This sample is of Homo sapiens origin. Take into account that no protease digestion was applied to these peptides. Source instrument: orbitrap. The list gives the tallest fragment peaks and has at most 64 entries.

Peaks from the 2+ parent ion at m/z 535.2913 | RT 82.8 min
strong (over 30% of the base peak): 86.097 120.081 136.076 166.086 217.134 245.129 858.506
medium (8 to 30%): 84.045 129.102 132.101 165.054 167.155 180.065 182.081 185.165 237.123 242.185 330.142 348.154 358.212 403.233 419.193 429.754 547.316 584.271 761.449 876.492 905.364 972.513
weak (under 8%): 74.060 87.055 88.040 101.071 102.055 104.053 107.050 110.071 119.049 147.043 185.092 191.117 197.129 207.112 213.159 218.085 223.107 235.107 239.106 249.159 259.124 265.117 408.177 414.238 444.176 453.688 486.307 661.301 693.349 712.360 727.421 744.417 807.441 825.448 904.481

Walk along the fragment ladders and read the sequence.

The uncharged mass of the precursor at m/z 535.2913 (2+) is 1068.568 Da.

The y series is read from the C-terminus and starts from water plus a proton (19.018):
y1 166.086: +147.068 = F
y2 237.123: +71.037 = A
y? 584.271: +347.148 = a gap, left open
y? 712.360: +128.089 = K
y? 825.448: +113.088 = L/I
y? 972.513: +147.065 = F
From the end of the y ladder to the whole peptide (MH+): 97.06 = P

b ions in order from the N-terminus, measured from a proton (1.007):
b2 245.129: +244.122 = possibly F + P, or L/I + M (order not shown)
b3 358.212: +113.083 = L/I
b4 486.307: +128.095 = K

What the steps support is PFLK[gap 347.148]AF; they leave the rest open. Each L may be isoleucine.

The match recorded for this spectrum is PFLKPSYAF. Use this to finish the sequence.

PSY weighs 347.148, for the gap of 347.148.
Total: 1068.564 Da calculated, 1068.568 Da from the precursor.

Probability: 99%
Assigned peaks: 166.09 is y1; 237.12 is y2; 584.27 is y5; 712.36 is y6; 825.45 is y7; 972.51 is y8; 245.13 is b2; 358.21 is b3; 486.31 is b4; 807.44 is y7-H2O; 217.13 is a2; 185.09 is internal PS; 207.11 is internal YA-CO; 235.11 is internal YA; 242.19 is internal LK; 330.14 is internal PSY-H2O; 348.15 is internal PSY; 419.19 is internal PSYA; 86.10 is Imm-L/I; 120.08 is Imm-F; 136.08 is Imm-Y